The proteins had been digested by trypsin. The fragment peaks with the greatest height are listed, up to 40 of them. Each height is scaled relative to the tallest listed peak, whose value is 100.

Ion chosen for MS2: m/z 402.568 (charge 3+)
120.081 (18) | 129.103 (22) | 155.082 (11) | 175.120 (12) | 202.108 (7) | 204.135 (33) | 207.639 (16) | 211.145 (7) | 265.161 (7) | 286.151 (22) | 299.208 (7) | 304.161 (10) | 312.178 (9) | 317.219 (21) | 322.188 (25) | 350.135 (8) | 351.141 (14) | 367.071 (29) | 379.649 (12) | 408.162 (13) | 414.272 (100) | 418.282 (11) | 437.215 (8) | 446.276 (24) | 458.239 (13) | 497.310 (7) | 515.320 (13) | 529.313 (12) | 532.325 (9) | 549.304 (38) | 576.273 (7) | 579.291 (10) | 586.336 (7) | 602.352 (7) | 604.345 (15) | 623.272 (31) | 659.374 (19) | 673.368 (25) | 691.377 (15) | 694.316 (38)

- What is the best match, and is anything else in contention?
  KLGFTGSTPIGK
Est. probability: 99%

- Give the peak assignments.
  204.135: y2+, 317.219: y3+, 414.272: y4+, 207.639: y4++, 515.320: y5+, 602.352: y6+, 659.374: y7+, 299.208: b3+, 446.276: b4+, 604.345: b6+, 691.377: b7+, 129.103: y1-H2O+, 497.310: y5-H2O+, 529.313: b5-H2O+, 265.161: b5-H2O++, 586.336: b6-H2O+, 673.368: b7-H2O+, 418.282: a4+, 211.145: internal PI, 120.081: imm F

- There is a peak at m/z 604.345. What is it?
  The ion b6+ gives the peak at m/z 604.345; it corresponds to the first 6 residues (KLGFTG), charge 1+.

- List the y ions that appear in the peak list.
  y2, y3, y4, y5, y6 and y7.

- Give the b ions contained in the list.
  b3, b4, b6 and b7.

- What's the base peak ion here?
  The ion y4+ accounts for m/z 414.272: the last 4 residues (PIGK), charge 1+.